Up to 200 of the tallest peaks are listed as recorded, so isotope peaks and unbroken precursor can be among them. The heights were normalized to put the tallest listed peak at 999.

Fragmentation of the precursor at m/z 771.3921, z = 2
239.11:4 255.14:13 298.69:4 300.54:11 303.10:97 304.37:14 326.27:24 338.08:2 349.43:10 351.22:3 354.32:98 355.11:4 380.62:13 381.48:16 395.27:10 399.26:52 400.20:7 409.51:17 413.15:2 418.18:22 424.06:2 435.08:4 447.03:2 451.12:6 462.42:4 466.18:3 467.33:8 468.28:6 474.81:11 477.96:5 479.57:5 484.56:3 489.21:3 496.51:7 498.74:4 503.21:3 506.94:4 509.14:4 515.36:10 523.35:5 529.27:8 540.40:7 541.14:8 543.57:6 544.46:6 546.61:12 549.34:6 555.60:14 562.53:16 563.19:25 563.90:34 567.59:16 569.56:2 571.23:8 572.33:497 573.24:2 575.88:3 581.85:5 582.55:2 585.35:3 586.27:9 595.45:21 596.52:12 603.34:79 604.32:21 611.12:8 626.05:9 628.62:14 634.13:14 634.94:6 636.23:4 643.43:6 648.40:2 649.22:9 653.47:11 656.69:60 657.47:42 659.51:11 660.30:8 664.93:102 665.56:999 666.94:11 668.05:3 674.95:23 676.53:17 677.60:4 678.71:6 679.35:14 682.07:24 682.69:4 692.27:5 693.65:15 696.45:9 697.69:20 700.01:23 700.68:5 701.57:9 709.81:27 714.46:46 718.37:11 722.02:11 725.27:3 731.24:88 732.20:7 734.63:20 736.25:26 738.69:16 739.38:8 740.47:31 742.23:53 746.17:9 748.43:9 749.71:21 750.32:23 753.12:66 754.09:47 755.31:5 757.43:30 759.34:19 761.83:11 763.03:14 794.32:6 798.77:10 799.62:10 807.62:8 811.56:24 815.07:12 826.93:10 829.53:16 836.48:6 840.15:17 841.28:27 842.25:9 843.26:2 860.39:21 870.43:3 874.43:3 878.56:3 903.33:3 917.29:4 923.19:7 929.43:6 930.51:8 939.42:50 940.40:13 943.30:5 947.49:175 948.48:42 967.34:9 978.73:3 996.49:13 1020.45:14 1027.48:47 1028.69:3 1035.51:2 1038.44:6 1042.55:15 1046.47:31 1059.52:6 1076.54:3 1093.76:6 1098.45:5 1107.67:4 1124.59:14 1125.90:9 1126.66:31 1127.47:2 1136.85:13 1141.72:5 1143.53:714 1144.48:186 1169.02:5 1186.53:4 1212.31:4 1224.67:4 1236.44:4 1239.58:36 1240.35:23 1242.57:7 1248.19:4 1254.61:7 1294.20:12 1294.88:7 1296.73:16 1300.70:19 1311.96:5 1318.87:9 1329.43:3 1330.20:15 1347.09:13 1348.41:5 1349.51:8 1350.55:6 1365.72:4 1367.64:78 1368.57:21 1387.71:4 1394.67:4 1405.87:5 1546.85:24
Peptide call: VLWPVSEQGQDQR (prob. 0.99)
Modified residues: none; Molecular formula: C67H104N20O22; Monoisotopic mass: 1540.7634 Da; Mass error: +4.0 ppm; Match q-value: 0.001; Protein: Trans-sialidase (Tb07.25D22.110, Q57XJ2); Protein positions: 575-587; Organism: Trypanosoma brucei; Precursor neutral mass: 1540.770 Da
Ions assigned:
  303.10 y2+
  399.26 b3+
  400.20 b3+ isotope
  418.18 y3+
  572.33 y10++
  595.45 b5+
  603.34 y5+
  604.32 y5+ isotope
  665.56 y11++
  731.24 y6+
  732.20 y6+ isotope
  811.56 b7+
  860.39 y7+
  939.42 b8+
  940.40 b8+ isotope
  947.49 y8+
  948.48 y8+ isotope
  1046.47 y9+
  1143.53 y10+
  1144.48 y10+ isotope
  1239.58 b11+
  1367.64 b12+
  1368.57 b12+ isotope

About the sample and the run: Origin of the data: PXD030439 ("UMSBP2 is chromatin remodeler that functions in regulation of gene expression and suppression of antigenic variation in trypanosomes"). This one is from Trypanosoma brucei. Sample conditions: material: cell lysate; treatment: affinity pull-down with TbUMSBP2 bait; extract: high-salt eluate, SDS-PAGE gel band, tryptic digest. Protein cleavage by trypsin. Instrument: LTQ Orbitrap; fragmentation: CID. Fragment m/z values are accurate only to about 0.5.